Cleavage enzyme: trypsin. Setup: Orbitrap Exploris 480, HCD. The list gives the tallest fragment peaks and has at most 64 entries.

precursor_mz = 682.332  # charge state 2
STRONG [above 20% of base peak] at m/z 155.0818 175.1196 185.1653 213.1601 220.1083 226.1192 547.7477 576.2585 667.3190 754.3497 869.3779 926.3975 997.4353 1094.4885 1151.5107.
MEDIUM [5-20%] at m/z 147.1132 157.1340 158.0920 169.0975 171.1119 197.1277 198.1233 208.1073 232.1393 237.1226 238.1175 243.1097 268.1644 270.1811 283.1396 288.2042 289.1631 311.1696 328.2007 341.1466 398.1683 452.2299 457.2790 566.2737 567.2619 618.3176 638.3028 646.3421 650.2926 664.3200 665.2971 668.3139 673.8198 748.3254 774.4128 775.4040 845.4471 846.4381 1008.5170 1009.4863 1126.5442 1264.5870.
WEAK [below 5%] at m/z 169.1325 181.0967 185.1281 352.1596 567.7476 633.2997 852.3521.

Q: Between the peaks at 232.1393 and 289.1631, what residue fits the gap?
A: The residue matching the gap of 57.0238 is glycine (G), residue mass 57.0215.

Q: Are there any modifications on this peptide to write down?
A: None to report.

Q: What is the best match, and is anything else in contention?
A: VLGPAGDSTNYGGR
Estimated confidence: 0.99

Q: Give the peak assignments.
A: {"internal GP": 155.0818, "y1-NH3": 158.0920, "internal PA": 169.0975, "internal LG": 171.1119, "y1": 175.1196, "a2": 185.1653, "b2": 213.1601, "internal GPA": 226.1192, "y2": 232.1393, "internal LGP": 268.1644, "b3": 270.1811, "internal GPAG": 283.1396, "y3": 289.1631, "internal PAGD": 341.1466, "y4": 452.2299, "y11++": 547.7477, "y5": 566.2737, "y12-NH3++": 567.7476, "y12++": 576.2585, "y6-NH3": 650.2926, "y6": 667.3190, "parent-NH3++": 673.8198, "y7": 754.3497, "y8-NH3": 852.3521, "y8": 869.3779, "y9": 926.3975, "y10": 997.4353, "y11": 1094.4885, "y12": 1151.5107, "y13": 1264.5870}

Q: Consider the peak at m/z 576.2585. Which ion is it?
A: mz=576.2585; ion=y12++; description=the last 12 residues (GPAGDSTNYGGR), charge 2+